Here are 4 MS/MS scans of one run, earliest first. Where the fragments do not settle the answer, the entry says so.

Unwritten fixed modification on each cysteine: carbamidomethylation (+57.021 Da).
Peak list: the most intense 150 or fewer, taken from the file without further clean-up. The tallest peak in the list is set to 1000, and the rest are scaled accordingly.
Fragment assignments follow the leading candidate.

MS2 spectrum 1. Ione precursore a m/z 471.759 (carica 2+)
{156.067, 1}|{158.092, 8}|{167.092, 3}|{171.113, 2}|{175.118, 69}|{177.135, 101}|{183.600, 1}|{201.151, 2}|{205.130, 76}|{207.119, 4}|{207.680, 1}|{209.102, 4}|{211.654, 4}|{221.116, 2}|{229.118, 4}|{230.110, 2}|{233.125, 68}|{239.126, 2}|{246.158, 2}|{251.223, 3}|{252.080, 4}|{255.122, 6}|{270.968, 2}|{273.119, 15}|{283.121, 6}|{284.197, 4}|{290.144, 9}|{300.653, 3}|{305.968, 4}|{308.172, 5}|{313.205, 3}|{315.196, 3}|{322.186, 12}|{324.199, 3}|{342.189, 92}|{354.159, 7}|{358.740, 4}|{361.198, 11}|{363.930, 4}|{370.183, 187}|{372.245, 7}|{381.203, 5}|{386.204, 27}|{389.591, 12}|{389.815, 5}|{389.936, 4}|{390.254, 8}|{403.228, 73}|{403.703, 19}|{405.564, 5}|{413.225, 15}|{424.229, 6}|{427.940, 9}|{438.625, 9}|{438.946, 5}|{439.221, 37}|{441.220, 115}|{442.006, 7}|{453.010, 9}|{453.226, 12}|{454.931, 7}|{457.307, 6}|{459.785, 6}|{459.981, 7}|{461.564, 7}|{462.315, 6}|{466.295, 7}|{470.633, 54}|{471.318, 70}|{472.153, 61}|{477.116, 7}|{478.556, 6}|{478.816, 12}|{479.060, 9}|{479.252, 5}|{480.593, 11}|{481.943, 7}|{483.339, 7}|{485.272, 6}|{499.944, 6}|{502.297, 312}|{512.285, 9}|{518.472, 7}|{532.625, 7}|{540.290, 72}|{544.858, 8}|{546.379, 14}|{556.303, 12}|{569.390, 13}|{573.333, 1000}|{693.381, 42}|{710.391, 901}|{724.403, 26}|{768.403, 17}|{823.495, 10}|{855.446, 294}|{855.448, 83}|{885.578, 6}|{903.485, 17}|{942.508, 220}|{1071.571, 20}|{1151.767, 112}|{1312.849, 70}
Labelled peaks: y1-NH3+ = 158.092; y1+ = 175.118; y3-NH3+ = 386.204; y3+ = 403.228; a3+ = 413.225; b3+ = 441.220; y4-NH3+ = 485.272; y4+ = 502.297; b4+ = 540.290; b6+ = 768.403; precursor+ = 942.508
Leading candidate: (+42.01)-QNRVVER [0.35]
Neutral mass: 941.503 Da

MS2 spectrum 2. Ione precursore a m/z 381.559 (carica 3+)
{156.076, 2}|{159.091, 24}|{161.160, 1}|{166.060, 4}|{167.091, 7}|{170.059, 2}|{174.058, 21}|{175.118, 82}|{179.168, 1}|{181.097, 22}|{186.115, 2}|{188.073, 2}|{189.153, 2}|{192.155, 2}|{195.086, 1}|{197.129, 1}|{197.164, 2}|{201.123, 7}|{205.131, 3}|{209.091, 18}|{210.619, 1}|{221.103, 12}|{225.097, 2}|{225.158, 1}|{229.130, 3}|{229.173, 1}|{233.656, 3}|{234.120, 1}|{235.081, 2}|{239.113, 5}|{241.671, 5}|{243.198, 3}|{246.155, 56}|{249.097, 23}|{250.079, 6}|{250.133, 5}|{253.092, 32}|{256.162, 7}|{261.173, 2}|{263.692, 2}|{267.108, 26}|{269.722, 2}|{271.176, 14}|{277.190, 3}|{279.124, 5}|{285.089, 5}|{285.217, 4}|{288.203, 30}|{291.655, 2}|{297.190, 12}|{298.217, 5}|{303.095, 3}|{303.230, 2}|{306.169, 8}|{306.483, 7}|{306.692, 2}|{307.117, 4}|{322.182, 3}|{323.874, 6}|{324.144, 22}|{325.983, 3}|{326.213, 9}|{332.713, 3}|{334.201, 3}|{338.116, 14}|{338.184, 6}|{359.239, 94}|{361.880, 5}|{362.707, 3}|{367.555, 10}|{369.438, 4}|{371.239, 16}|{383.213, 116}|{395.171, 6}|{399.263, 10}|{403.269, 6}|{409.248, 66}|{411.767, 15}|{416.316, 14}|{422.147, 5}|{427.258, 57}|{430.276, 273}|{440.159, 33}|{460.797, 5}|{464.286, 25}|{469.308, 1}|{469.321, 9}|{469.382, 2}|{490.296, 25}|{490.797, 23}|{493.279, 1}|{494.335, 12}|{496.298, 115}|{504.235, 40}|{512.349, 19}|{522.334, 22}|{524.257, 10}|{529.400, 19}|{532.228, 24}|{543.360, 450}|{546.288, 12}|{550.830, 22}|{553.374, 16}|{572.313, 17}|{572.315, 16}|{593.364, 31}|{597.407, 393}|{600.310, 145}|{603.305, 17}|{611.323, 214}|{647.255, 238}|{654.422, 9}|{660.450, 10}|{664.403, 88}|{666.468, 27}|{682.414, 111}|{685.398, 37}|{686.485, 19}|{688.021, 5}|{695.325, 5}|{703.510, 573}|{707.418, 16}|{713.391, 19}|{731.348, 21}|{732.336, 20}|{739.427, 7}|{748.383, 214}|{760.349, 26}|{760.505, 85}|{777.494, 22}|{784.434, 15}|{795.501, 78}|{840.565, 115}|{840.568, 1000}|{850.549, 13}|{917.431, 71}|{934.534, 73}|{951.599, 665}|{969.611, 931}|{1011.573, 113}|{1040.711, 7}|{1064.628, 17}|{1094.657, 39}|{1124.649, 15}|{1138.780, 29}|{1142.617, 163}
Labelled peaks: b1+ = 174.058; y1+ = 175.118; y2-NH3+ = 229.130; y2+ = 246.155; int ALA = 256.162; y9+++ = 323.874; y3+ = 359.239; y4+ = 430.276; y5+ = 543.360; a5+ = 572.313; b5+ = 600.310; a6+ = 685.398; b6+ = 713.391; y9-H2O+ = 951.599; y9+ = 969.611
Leading candidate: (+42.01)-MDLVVIALAR [0.65]
Neutral mass: 1141.655 Da

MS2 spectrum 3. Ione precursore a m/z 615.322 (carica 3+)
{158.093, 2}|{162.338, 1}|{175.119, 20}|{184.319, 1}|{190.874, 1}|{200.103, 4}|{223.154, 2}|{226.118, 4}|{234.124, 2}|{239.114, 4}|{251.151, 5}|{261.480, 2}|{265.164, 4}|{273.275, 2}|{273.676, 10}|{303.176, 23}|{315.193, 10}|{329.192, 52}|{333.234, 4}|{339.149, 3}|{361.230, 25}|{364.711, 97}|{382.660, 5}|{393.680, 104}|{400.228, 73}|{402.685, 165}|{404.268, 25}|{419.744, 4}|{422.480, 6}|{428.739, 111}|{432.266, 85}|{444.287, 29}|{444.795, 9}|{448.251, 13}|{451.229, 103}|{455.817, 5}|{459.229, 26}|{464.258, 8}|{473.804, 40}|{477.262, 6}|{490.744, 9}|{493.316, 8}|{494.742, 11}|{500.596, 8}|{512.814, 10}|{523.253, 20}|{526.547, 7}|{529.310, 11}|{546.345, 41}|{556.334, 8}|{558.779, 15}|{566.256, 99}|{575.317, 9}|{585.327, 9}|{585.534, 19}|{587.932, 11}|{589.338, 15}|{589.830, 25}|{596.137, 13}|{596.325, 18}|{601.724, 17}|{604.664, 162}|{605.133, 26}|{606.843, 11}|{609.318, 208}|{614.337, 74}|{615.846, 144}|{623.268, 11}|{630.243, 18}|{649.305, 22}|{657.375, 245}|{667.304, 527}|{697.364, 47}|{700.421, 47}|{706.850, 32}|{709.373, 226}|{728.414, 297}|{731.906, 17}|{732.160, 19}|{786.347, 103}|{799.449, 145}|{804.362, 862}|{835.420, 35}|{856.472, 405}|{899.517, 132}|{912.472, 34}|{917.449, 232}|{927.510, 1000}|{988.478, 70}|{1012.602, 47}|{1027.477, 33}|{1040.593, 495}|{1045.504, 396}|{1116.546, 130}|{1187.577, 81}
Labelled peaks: none
Leading candidate: unknown
Neutral mass: 1842.944 Da

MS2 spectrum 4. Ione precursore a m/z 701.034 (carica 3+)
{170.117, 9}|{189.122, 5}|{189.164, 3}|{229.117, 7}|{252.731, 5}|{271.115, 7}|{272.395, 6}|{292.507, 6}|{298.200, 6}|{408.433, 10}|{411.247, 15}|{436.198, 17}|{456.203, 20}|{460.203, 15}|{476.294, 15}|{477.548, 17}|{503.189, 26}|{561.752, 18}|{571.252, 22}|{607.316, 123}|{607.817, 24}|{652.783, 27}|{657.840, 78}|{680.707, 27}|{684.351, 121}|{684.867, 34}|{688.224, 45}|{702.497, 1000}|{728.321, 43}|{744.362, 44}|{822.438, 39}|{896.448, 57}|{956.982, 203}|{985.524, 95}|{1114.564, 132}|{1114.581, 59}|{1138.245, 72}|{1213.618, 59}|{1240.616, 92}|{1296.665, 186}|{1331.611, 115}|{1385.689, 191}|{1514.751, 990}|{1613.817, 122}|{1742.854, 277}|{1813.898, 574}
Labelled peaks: none
Leading candidate: unassigned
Neutral mass: 2100.080 Da

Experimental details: The sample was sourced from Physcomitrium patens. Proteolysis: trypsin. Spectrometer: LTQ Orbitrap Velos.